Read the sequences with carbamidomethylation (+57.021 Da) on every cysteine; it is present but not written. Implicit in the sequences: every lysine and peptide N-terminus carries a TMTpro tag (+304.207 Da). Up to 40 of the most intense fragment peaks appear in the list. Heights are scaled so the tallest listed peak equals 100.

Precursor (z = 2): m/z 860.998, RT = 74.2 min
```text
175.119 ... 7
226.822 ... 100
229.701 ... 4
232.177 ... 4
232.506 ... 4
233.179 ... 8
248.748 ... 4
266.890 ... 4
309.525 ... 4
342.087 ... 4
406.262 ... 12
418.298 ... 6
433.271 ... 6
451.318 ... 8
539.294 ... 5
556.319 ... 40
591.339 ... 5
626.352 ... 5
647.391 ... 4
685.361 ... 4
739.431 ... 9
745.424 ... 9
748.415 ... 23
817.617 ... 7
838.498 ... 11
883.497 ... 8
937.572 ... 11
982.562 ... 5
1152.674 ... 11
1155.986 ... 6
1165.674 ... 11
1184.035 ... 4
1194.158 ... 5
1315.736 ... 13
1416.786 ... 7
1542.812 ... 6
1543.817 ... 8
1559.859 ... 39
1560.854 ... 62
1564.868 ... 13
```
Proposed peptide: TYGLVVVEPGNLR (confidence 99%)
Backbone bonds with an ion: 9 of 12
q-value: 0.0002
Precursor neutral mass: 1719.981 Da
Peak assignments:
y1	175.12
b1	406.26
y5-17	539.29
y5	556.32
b3	626.35
y6	685.36
b4	739.43
b5	838.50
y8	883.50
b6	937.57
y9	982.56
y11	1152.67
b8	1165.67
y12	1315.74
b11-17	1416.79

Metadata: Protease for the digest: trypsin. What were the spectra measured on? Orbitrap Fusion Lumos.